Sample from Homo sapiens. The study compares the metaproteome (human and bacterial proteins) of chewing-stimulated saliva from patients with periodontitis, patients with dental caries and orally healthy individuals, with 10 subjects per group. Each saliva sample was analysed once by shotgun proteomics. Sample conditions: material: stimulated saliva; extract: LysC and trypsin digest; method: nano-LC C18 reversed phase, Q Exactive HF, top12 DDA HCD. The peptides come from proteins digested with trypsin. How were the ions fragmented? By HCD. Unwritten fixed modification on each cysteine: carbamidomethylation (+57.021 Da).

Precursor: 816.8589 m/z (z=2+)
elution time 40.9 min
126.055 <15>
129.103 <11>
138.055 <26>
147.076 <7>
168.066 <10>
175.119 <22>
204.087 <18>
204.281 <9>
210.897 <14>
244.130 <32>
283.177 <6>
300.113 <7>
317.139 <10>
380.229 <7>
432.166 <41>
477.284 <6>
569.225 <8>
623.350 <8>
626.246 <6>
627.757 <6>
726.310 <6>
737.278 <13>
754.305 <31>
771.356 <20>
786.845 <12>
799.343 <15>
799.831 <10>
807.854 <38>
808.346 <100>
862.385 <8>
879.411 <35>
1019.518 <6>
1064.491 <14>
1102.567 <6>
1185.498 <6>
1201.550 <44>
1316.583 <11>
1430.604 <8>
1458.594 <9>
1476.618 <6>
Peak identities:
y1 +R 175.12
y7 879.41
y9 +GQ 1064.49
y10 +H 1201.55
y11 +D 1316.58
b2 +CR 317.14
b3 +D 432.17
b4 +H 569.23
b5 +G 626.25
b6 +Q 754.31
b12 1458.59
y7-NH3 862.39
b2-NH3 300.11
b6-NH3 737.28
b11-H2O++ 627.76
a6 726.31
a12 1430.60
precursor-H2O++ 807.85
precursor-NH3++ 808.35
Proposed peptide: CRDHGQPGYNSWR
Conf.: very high
Mods: only the fixed ones; Elemental formula: C68H97N25O21S; Calculated mass: 1631.7012 Da; Precursor mass error: +1.3 ppm; Share of listed intensity explained: 63%; Precursor neutral mass: 1631.703 Da